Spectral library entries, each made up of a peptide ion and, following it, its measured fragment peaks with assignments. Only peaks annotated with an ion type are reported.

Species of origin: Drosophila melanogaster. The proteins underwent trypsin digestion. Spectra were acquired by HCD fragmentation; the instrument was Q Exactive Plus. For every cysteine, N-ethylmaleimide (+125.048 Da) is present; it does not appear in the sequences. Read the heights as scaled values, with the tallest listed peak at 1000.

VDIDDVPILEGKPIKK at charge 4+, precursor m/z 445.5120
129.102 <866> <y1-H2O>
130.086 <147> <y1-NH3>
147.113 <259> <y1>
187.108 <187> <a2>
215.103 <277> <b2>
275.208 <130> <y2>
335.734 <136> <y6(2+)>
374.913 <514> <y10(3+)>
443.214 <137> <b4>
456.799 <402> <y8(2+)>
485.345 <365> <y4>
513.340 <273> <y9(2+)>
530.246 <138> <a5>
558.241 <540> <b5>
561.866 <1000> <y10(2+)>
670.461 <305> <y6>
799.504 <317> <y7>
912.587 <527> <y8>
1025.669 <131> <y9>
Match probability: 0.99

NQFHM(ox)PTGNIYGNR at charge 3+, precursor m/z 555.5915
120.081 <65> <Imm-F>
136.076 <286> <Imm-Y>
158.092 <35> <y1-NH3>
175.119 <153> <y1>
193.097 <173> <internal YG-CO>
200.139 <79> <internal NI-CO>
221.092 <60> <internal YG>
226.082 <109> <b2-NH3>
228.135 <44> <internal NI>
243.109 <142> <b2>
255.127 <48> <y4(2+)>
285.102 <45> <internal HM(ox)>
285.134 <150> <internal FH>
346.184 <507> <y3>
427.685 <36> <b7-H2O(2+)>
432.171 <107> <internal FHM(ox)>
492.220 <40> <y4-NH3>
509.247 <1000> <y4>
522.222 <81> <b9(2+)>
527.236 <52> <b4>
622.331 <171> <y5>
674.275 <94> <b5>
679.832 <39> <y12-CH4SO(2+)>
711.832 <82> <y12(2+)>
736.373 <68> <y6>
776.369 <59> <y7-NH3>
793.395 <285> <y7>
894.442 <57> <y8>
974.472 <58> <y9-NH3>
979.436 <39> <b9-CH4SO>
991.495 <172> <y9>
1026.406 <39> <b9-NH3>
1043.438 <108> <b9>
Match probability: 0.99

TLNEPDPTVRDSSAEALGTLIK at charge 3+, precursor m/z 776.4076
171.113 <19> <internal LG>
187.144 <598> <y3(2+)>
213.087 <24> <internal PD>
215.139 <208> <b2>
216.098 <101> <internal NE-CO>
226.082 <90> <internal NE-H2O>
228.135 <35> <internal LN>
244.093 <178> <internal NE>
260.197 <48> <y2>
311.171 <18> <b3-H2O>
329.182 <129> <b3>
357.177 <18> <internal LNE>
373.280 <20> <y3>
430.229 <39> <a4>
441.196 <49> <b4-NH3>
458.225 <124> <b4>
531.350 <50> <y5>
644.435 <43> <y6>
680.876 <22> <y13(2+)>
715.472 <51> <y7>
820.452 <30> <y16-H2O(2+)>
829.460 <802> <y16(2+)>
844.516 <29> <y8>
886.975 <45> <y17(2+)>
915.551 <21> <y9>
926.499 <29> <y18-H2O(2+)>
935.500 <1000> <y18(2+)>
991.014 <51> <y19-H2O(2+)>
1000.022 <106> <y19(2+)>
1048.037 <32> <y20-H2O(2+)>
1048.535 <64> <y20-NH3(2+)>
1057.042 <561> <y20(2+)>
Match probability: 0.99

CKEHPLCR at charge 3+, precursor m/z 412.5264
86.097 <788> <Imm-L/I>
102.055 <124> <Imm-E>
110.072 <551> <Imm-H>
112.087 <79> <Imm-R-NH3>
175.119 <272> <y1>
307.160 <1000> <y4(2+)>
312.134 <101> <b4(2+)>
375.689 <112> <y5(2+)>
403.176 <165> <y2>
431.205 <159> <y6-H2O(2+)>
440.212 <148> <y6(2+)>
516.260 <231> <y3>
595.268 <133> <a4>
613.312 <718> <y4>
623.261 <150> <b4>
750.372 <70> <y5>
Match probability: 0.99

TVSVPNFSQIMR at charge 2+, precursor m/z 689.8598
101.071 <88> <Imm-Q>
120.081 <247> <Imm-F>
159.113 <179> <internal VS-CO>
173.129 <523> <a2>
175.119 <198> <y1>
187.108 <74> <internal VS>
197.129 <44> <internal VP>
201.124 <441> <b2>
212.103 <52> <internal PN>
216.098 <34> <internal SQ>
235.107 <37> <internal FS>
242.150 <33> <internal QI>
270.145 <395> <b3-H2O>
288.156 <222> <b3>
369.213 <122> <b4-H2O>
496.753 <264> <y8(2+)>
634.335 <43> <y5>
781.405 <53> <y6>
895.451 <45> <y7>
992.499 <1000> <y8>
1178.599 <249> <y10>
Match probability: 0.99

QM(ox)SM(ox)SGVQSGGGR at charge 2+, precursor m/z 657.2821
101.071 <29> <a1>
175.119 <34> <y1>
212.103 <26> <b2-CH4SO>
217.064 <22> <internal M(ox)S-H2O>
232.141 <34> <y2>
235.075 <27> <internal M(ox)S>
258.091 <24> <b2-H2O>
259.075 <95> <b2-NH3>
276.101 <97> <b2>
289.162 <61> <y3>
346.107 <78> <b3-NH3>
346.183 <159> <y4>
433.215 <326> <y5>
493.141 <89> <b4-NH3>
510.731 <59> <y11-H2O(2+)>
519.736 <73> <y11(2+)>
543.264 <28> <y6-H2O>
544.246 <32> <y6-NH3>
561.274 <368> <y6>
580.174 <41> <b5-NH3>
593.251 <22> <y12(2+)>
625.285 <22> <p-CH4SO(2+)>
637.195 <52> <b6-NH3>
648.277 <1000> <p-H2O(2+)>
660.341 <83> <y7>
700.333 <25> <y8-NH3>
717.365 <213> <y8>
736.263 <36> <b7-NH3>
786.384 <39> <y9-H2O>
804.396 <271> <y9>
951.432 <49> <y10>
974.468 <75> <y11-CH4SO>
1038.463 <172> <y11>
Match probability: 0.99